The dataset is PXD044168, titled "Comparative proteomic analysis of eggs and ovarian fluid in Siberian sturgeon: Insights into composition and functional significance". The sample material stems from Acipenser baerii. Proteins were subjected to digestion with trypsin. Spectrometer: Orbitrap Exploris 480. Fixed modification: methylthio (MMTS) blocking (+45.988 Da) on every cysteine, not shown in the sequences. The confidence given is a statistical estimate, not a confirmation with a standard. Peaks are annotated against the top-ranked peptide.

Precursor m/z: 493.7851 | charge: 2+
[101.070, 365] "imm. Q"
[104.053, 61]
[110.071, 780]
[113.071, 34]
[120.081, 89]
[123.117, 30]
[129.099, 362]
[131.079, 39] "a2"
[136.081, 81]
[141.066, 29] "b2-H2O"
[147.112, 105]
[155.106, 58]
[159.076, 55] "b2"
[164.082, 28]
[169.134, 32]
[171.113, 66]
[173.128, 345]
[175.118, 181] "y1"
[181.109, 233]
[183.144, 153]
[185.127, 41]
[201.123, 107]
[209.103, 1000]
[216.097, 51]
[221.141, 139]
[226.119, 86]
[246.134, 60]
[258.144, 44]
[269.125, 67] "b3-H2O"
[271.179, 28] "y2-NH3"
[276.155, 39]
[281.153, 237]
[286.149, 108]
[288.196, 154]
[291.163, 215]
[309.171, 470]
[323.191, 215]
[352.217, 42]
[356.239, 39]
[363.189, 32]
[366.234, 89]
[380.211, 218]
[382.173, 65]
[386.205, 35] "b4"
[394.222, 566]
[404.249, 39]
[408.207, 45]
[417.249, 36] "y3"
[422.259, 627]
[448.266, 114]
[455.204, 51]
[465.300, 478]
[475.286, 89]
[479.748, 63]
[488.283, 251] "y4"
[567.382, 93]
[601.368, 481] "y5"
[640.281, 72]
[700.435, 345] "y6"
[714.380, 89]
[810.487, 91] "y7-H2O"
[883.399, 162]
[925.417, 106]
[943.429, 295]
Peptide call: ASQVIAEIR
ID confidence: confident, 99%
Alternatives: none in contention
Mods: none; Chemical formula: C42H75N13O14; Calculated mass: 985.5556 Da; Precursor mass error: +0.0 ppm; Explained intensity: 19%; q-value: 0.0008